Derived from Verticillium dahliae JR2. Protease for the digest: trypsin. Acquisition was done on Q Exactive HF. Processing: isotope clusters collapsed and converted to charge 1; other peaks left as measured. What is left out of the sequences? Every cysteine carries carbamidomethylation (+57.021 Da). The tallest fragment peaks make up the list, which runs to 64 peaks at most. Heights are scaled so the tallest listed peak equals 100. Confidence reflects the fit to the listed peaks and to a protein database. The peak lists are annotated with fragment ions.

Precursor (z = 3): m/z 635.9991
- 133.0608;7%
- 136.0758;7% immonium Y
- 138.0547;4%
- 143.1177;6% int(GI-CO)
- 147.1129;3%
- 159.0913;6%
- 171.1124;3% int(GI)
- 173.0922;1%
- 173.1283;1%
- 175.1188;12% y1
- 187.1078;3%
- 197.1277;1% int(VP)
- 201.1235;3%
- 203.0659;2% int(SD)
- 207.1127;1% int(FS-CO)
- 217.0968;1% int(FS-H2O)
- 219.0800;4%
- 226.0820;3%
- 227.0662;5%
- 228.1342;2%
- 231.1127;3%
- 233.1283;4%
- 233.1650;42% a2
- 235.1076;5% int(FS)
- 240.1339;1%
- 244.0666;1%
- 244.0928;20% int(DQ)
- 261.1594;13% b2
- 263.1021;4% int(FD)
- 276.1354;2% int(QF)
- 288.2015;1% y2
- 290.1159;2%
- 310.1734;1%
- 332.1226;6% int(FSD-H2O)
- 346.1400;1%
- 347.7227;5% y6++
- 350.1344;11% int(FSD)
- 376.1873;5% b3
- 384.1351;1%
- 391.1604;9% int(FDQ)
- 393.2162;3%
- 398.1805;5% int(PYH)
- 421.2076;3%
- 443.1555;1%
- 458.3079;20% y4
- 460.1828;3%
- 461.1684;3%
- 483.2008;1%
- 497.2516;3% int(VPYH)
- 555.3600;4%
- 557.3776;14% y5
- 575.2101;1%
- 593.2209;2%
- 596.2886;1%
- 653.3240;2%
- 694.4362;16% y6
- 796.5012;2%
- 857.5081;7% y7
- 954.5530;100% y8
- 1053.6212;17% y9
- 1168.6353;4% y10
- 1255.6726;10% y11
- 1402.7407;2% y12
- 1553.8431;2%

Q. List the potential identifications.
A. LFDQFSDVPYHVGIIR [very high, 99%]

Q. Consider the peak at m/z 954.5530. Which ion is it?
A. Assignment for m/z 954.5530: y8, i.e. the last 8 residues (PYHVGIIR), charge 1+.

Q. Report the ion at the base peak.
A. The signal at m/z 954.5530 corresponds to y8, namely the last 8 residues (PYHVGIIR), charge 1+.

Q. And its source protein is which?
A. Amine oxidase domain-containing protein (BJF96_g8619, A0A2J8ECE4), residues 299 to 314.

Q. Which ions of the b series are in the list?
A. b2 and b3.